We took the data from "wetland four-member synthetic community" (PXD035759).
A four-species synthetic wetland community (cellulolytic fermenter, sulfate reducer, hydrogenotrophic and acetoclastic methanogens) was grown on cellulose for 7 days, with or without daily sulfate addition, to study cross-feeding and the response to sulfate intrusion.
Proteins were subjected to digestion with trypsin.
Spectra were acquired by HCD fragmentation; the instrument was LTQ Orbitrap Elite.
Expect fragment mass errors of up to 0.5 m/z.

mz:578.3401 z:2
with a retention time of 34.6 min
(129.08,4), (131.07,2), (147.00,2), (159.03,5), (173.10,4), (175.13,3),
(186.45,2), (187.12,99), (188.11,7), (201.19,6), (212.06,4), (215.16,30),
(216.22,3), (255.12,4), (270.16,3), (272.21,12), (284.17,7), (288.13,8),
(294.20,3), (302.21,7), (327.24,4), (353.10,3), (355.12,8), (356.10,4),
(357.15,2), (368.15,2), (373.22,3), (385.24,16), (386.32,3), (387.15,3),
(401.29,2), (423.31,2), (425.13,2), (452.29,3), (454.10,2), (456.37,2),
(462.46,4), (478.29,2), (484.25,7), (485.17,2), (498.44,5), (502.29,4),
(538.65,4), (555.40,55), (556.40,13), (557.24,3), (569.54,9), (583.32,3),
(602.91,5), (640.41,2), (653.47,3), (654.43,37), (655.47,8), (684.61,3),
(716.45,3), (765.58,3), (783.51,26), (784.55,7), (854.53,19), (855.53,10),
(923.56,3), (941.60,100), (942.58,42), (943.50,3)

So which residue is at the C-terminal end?
The residue is arginine (R).

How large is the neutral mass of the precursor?
1154.666 Da; that is (m/z − 1.00728) times 2.

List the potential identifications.
TLSAEVGILPR
Probability correct: 99%

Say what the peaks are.
mz,ion
175.13,y1
187.12,a2
215.16,b2
272.21,y2
284.17,b3-18
302.21,b3
355.12,b4-18
373.22,b4
385.24,y3
386.32,y3 isotope
484.25,b5-18
485.17,b5-18 isotope
498.44,y4
502.29,b5
555.40,y5
556.40,y5 isotope
569.54,p-18^2+
583.32,b6-18
640.41,b7-18
654.43,y6
655.47,y6 isotope
765.58,y7-18
783.51,y7
784.55,y7 isotope
854.53,y8
855.53,y8 isotope
923.56,y9-18
941.60,y9
942.58,y9 isotope

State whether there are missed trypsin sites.
Zero.

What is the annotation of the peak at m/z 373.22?
Ion: b4. m/z: 373.22. Corresponds to the first 4 residues (TLSA), charge 1+.